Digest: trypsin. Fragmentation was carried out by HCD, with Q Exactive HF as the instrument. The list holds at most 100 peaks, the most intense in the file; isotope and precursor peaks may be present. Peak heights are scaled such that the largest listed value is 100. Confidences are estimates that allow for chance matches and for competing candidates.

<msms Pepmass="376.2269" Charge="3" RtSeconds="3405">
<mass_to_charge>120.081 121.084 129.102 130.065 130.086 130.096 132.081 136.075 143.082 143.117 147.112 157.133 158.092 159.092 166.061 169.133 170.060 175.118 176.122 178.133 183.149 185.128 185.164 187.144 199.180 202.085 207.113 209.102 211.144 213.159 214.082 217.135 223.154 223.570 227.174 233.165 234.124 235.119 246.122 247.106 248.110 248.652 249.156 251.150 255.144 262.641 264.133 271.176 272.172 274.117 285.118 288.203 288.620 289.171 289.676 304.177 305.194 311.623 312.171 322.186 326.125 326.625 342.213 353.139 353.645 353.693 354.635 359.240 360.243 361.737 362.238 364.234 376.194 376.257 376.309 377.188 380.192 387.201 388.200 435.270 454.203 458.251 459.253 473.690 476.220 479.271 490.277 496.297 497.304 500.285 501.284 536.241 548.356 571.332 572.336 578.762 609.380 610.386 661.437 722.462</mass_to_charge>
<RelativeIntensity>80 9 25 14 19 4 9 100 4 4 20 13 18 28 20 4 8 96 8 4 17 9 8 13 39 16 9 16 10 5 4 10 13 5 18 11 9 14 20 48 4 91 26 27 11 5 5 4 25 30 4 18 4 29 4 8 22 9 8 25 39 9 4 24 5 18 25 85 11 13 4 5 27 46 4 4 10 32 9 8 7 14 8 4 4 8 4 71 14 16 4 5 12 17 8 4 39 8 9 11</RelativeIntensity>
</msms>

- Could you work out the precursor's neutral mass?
  1125.659 Da, found by subtracting 1.00728 from the m/z and multiplying the difference by 3.

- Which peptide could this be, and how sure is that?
  - QYLLLHALR: 0.99

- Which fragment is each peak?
  * 175.118 = y1
* 288.203 = y2
* 359.240 = y3
* 496.297 = y4
* 248.652 = y4^2+
* 609.380 = y5
* 305.194 = y5^2+
* 722.462 = y6
* 361.737 = y6^2+
* 158.092 = y1-NH3
* 271.176 = y2-NH3
* 342.213 = y3-NH3
* 479.271 = y4-NH3
* 274.117 = b2-H2O
* 387.201 = b3-H2O
* 500.285 = b4-H2O
* 264.133 = a2
* 157.133 = int. AL-CO
* 185.128 = int. AL
* 199.180 = int. LL-CO
* 209.102 = int. HA
* 223.154 = int. LH-CO
* 227.174 = int. LL
* 251.150 = int. LH
* 322.186 = int. LHA
* 364.234 = int. LLH
* 435.270 = int. LLHA
* 136.075 = Imm-Y
* 176.122 = y1 M+1
* 249.156 = y4^2+ M+1
* 360.243 = y3 M+1
* 362.238 = y6^2+ M+1
* 497.304 = y4 M+1
* 501.284 = b4-H2O M+1
* 610.386 = y5 M+1

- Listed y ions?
  y1, y2, y3, y4, y5 and y6.

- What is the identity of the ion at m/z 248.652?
  mz=248.652; ion=y4^2+; description=the last 4 residues (HALR), charge 2+

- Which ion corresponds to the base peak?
  The signal at m/z 136.075 is annotated Imm-Y: the immonium ion of tyrosine.